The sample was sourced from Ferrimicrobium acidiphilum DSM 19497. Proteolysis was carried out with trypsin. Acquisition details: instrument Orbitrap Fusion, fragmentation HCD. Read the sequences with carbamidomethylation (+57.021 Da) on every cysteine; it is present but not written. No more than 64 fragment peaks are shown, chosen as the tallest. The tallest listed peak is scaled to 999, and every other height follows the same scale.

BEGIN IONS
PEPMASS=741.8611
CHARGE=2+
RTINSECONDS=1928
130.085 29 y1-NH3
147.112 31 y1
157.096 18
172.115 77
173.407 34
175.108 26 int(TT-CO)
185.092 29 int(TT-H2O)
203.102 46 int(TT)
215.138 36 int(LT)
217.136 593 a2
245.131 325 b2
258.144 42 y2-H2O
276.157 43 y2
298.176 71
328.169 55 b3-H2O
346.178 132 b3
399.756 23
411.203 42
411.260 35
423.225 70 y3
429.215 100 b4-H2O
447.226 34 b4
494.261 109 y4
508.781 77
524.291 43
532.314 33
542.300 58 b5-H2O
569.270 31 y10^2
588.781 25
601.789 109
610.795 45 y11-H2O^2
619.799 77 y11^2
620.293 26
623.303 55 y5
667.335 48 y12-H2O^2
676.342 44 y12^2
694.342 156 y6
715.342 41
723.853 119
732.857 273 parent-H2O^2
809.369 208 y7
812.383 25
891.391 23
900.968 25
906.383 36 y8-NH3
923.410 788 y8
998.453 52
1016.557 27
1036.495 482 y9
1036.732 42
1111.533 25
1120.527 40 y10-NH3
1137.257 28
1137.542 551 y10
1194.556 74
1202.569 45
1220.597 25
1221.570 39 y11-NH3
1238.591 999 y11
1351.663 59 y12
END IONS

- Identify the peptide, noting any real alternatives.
  MLTTLNDAEAFEK (prob. 0.99)

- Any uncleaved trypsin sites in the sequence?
  Zero missed sites.

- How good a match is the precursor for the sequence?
  The calculated value is m/z 741.8609, and the resulting error is +0.3 ppm.

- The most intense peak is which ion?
  Assignment for m/z 1238.591: y11, i.e. the last 11 residues (TTLNDAEAFEK), charge 1+.

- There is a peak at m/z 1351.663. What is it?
  m/z 1351.663 = y12; the last 12 residues (LTTLNDAEAFEK), charge 1+.